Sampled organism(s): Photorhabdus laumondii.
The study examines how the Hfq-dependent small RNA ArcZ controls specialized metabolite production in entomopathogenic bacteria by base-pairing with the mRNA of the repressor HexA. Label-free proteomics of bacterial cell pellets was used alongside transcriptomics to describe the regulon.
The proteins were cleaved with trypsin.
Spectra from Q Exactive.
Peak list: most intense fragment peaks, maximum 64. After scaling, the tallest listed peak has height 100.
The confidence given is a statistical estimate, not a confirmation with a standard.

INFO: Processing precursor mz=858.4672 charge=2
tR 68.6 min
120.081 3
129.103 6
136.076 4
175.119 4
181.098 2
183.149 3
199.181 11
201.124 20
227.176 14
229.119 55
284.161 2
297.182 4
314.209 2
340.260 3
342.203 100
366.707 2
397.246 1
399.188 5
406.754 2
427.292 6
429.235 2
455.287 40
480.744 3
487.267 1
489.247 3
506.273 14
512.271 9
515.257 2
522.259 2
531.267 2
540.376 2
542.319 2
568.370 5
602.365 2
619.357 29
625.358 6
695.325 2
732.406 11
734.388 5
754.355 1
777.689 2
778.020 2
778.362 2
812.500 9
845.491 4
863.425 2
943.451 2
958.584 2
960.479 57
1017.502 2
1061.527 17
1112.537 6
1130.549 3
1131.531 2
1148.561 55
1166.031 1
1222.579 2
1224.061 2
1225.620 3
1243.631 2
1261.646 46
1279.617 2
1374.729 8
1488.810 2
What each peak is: {"imm. F": 120.081, "y1": 175.119, "internal-IL-CO": 199.181, "a2": 201.124, "internal-IL": 227.176, "b2": 229.119, "a3": 314.209, "internal-ILI": 340.260, "b3": 342.203, "a4": 427.292, "b4": 455.287, "y8^2": 480.744, "y4-NH3": 489.247, "y4": 506.273, "y9-H2O^2": 522.259, "y9^2": 531.267, "a5": 540.376, "b5": 568.370, "y5": 619.357, "y6": 734.388, "y7": 863.425, "y8-NH3": 943.451, "y8": 960.479, "y9": 1061.527, "y10-H2O": 1130.549, "y10-NH3": 1131.531, "y10": 1148.561, "y11-H2O": 1243.631, "y11": 1261.646, "y12": 1374.729}
Peptide call: DILIISTPEDLPSFR
Chance of being right: 99%
Also possible: none
Modified residues: none | Molecular formula: C78H126N18O25 | Monoisotopic mass: 1714.9142 Da | Explained intensity: 82% | Bonds covered: 11 of 14 | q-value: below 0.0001 | Protein match: Glucose-1-phosphate thymidylyltransferase (rfbA, A0A6L9JIF9) | Position in protein: 48-62 | Taxon: Photorhabdus laumondii | Observed mass: 1714.920 Da